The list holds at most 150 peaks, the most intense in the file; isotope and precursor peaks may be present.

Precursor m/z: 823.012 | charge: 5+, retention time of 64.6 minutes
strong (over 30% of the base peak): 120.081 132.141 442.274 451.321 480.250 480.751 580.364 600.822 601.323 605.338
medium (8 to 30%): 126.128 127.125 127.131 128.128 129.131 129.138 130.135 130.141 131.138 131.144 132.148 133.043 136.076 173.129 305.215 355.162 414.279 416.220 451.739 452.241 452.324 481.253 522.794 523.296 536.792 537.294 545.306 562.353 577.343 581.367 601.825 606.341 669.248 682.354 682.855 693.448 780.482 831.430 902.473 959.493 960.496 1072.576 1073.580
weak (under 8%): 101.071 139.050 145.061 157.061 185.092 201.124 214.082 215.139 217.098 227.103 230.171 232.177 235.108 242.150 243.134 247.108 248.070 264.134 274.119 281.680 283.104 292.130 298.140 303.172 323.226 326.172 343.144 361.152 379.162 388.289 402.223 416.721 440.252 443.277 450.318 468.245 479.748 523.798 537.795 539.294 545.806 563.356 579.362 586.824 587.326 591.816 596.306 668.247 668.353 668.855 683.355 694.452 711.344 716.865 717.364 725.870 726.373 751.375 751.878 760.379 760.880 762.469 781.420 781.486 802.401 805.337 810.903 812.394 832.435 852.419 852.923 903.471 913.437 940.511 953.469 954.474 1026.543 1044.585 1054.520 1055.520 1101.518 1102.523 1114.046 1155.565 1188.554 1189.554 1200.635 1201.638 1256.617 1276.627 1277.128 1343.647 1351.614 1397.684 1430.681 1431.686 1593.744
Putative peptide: [+304.2071]-HYPEAGIQYSSTTTGDGRPLDIEFSGSC[+57.0215]SLEK[+304.2071] (90%)
Mods: a TMTpro tag on the N-terminus, carbamidomethylation on C28 and a TMTpro tag on K32; Formula: C166[13C]14H278N42[15N]4O61S; Calculated mass: 4110.0137 Da; Matched intensity: 83%; Cleavages seen: 14 of 31; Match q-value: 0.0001; Protein: NADH dehydrogenase [ubiquinone] 1 alpha subcomplex subunit 10, mitochondrial (Ndufa10, Q99LC3); Location: 85-116; Stretches of unproven order: P3-E4, S11-S27
Labelled peaks: y1 at 451.321 | y2 at 580.364 | y3 at 693.448 | y4 at 780.482 | y5 at 940.511 | b1 at 442.274 | b2 at 605.338 | b2^2 at 303.172 | b4 at 831.430 | b4^2 at 416.220 | b5 at 902.473 | b5^2 at 451.739 | b6 at 959.493 | b6^2 at 480.250 | b7 at 1072.576 | b7^2 at 536.792 | b8 at 1200.635 | b8^2 at 600.822 | b9^2 at 682.354 | b10^2 at 725.870 | y2-H2O at 562.353 | y2-H2O^2 at 281.680 | y4-H2O at 762.469 | y10-NH3 at 1430.681 | b8-H2O^2 at 591.816 | b10-H2O^2 at 716.865 | b11-H2O^2 at 760.379 | b12-H2O^2 at 810.903 | a1 at 414.279 | a2 at 577.343 | a7 at 1044.585 | int(SG) at 145.061 | int(SL-CO) at 173.129 | int(SL) at 201.124 | int(IE-CO) at 215.139 | int(FS-H2O) at 217.098 | int(PE) at 227.103 | int(FS) at 235.108 | int(IQ) at 242.150 | int(IE) at 243.134 | int(SC[+57.0215]) at 248.070 | int(QY-CO) at 264.134 | int(QY) at 292.130 | int(PEA) at 298.140 | int(PLD) at 326.172 | int(C[+57.0215]SL-H2O) at 343.144 | int(PEAG) at 355.162 | int(C[+57.0215]SL) at 361.152 | int(QYS) at 379.162 | int(PEAGI) at 468.245 | int(PEAGIQ) at 596.306 | immonium Q at 101.071 | immonium F at 120.081 | immonium C(cam) at 133.043 | immonium Y at 136.076 | cleaved tag at 305.215 | reporter ion at 126.128 | reporter ion at 127.125 | reporter ion at 127.131 | reporter ion at 128.128 | reporter ion at 129.131 | reporter ion at 129.138 | reporter ion at 130.135 | reporter ion at 130.141 | reporter ion at 131.138 | reporter ion at 131.144 | reporter ion at 132.141 | reporter ion at 132.148 | b4^2 iso1 at 416.721 | b1 iso1 at 443.277 | b5^2 iso1 at 452.241 | y1 iso1 at 452.324 | b6^2 iso1 at 480.751 | b6^2 iso2 at 481.253 | b7^2 iso1 at 537.294 | b7^2 iso2 at 537.795 | y2-H2O iso1 at 563.356 | y2 iso1 at 581.367 | b8^2 iso1 at 601.323 | b8^2 iso2 at 601.825 | b2 iso1 at 606.341 | b9^2 iso1 at 682.855 | b9^2 iso2 at 683.355 | y3 iso1 at 694.452 | b10-H2O^2 iso1 at 717.364 | b10^2 iso1 at 726.373 | b11-H2O^2 iso1 at 760.880 | y4 iso1 at 781.486 | b4 iso1 at 832.435 | b5 iso1 at 903.471 | b6 iso1 at 960.496 | b7 iso1 at 1073.580 | b8 iso1 at 1201.638 | y10-NH3 iso1 at 1431.686

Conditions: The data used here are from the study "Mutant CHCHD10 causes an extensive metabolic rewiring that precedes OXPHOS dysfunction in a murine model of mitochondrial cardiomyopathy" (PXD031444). The sample comes from Mus musculus. The sample was digested using trypsin. Which instrument and fragmentation? Orbitrap Fusion Lumos and HCD.